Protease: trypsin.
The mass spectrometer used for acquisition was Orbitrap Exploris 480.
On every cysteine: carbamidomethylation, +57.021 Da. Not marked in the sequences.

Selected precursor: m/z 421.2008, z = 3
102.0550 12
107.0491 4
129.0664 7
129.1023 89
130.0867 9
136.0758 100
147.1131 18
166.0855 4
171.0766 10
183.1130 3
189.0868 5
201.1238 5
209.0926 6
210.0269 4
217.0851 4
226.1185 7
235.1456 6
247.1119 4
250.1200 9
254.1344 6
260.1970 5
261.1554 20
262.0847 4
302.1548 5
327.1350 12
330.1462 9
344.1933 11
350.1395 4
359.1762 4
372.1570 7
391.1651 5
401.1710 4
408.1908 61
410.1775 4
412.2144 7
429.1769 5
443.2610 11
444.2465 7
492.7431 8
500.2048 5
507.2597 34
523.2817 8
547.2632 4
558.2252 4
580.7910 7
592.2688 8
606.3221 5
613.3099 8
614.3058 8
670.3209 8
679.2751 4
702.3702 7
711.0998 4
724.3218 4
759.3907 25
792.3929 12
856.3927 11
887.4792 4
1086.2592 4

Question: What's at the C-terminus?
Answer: K, that is, lysine.

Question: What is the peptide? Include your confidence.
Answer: {"NYKGEYVM(ox)NK": 0.99}

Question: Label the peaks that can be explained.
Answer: 147.11 -> y1, 261.16 -> y2, 408.19 -> y3, 507.26 -> y4, 254.13 -> y4²⁺, 670.32 -> y5, 856.39 -> y7, 492.74 -> y8²⁺, 592.27 -> b5, 129.10 -> y1-H2O, 130.09 -> y1-NH3, 344.19 -> y3-CH4SO, 391.17 -> y3-NH3, 443.26 -> y4-CH4SO, 606.32 -> y5-CH4SO, 792.39 -> y7-CH4SO, 250.12 -> a2, 247.11 -> int. VM(ox), 262.08 -> int. M(ox)N, 410.18 -> int. YVM(ox), 102.06 -> imm. E, 136.08 -> imm. Y

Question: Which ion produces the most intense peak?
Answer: You are looking at imm. Y at m/z 136.0758, which corresponds to the immonium ion of tyrosine.

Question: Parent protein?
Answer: Small ribosomal subunit protein mS45 (MRPS35, P53292), residues 66 to 75.

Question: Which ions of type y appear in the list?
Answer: y1, y2, y3, y4, y5, y7 and y8.